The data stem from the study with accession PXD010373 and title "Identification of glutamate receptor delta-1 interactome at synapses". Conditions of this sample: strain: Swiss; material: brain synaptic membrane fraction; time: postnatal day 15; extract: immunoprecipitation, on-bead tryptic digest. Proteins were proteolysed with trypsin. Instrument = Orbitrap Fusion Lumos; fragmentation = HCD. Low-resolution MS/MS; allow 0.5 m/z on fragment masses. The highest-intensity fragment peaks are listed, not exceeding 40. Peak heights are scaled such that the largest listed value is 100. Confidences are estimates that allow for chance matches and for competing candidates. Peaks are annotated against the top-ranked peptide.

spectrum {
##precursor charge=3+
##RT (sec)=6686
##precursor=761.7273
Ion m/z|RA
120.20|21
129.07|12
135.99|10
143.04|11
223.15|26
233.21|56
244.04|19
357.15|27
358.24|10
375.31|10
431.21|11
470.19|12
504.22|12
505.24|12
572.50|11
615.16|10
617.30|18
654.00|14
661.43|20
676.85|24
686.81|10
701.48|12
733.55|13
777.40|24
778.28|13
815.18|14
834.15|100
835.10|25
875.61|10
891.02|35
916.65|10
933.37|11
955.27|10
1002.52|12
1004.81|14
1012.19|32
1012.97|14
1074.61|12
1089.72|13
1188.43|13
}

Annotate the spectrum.
120.20 F immonium, 233.21 a(2), 357.15 b(3)-H2O, 375.31 b(3), 504.22 b(4), 617.30 b(5), 661.43 y(5), 676.85 y(11) 2+, 777.40 y(13) 2+, 834.15 y(14) 2+, 955.27 y(16) 2+, 1002.52 y(8), 1012.19 y(17) 2+, 1089.72 y(9)

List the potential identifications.
FLNEIISDFDSLLDNPKFR
Confidence: 99%

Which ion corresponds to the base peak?
The signal at m/z 834.15 is annotated y(14) 2+: the last 14 residues (ISDFDSLLDNPKFR), charge 2+.

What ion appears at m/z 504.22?
m/z 504.22, ion b(4), the first 4 residues (FLNE), charge 1+.